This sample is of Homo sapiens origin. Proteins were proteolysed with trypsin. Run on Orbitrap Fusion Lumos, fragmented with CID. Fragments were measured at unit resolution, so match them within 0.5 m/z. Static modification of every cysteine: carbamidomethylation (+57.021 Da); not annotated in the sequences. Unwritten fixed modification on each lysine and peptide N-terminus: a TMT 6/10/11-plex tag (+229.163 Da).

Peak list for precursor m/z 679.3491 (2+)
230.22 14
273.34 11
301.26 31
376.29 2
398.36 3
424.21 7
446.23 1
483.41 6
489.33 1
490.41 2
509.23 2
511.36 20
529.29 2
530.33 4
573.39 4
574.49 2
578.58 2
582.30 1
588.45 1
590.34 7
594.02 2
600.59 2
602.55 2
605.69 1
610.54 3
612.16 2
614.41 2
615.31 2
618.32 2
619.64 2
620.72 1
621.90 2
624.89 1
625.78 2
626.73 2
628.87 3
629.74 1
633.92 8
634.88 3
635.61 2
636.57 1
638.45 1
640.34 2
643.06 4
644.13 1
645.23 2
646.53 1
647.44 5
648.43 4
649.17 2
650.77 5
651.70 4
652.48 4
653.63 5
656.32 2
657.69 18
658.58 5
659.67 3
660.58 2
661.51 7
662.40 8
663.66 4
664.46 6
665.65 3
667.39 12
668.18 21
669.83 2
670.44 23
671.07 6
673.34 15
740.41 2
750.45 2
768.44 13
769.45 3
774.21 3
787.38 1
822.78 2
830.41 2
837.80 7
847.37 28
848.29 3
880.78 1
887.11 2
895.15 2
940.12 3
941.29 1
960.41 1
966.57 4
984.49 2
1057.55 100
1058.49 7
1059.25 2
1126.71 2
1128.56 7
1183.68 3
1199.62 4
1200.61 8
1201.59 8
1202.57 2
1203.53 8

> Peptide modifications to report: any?
No, there is none to report.

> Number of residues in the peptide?
It contains 10 residues.

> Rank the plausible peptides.
APLPCPTCGR, probability 99%

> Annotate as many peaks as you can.
273.34 = a1, 301.26 = b1, 398.36 = b2, 424.21 = y7++, 483.41 = a3, 511.36 = b3, 670.44 = precursor-H2O++, 768.44 = b5, 769.45 = b5 M+1, 847.37 = y7, 848.29 = y7 M+1, 966.57 = b7, 1057.55 = y9, 1058.49 = y9 M+1, 1126.71 = b8, 1183.68 = b9

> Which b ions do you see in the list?
b1, b2, b3, b5, b7, b8 and b9.

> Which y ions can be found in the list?
y7 and y9.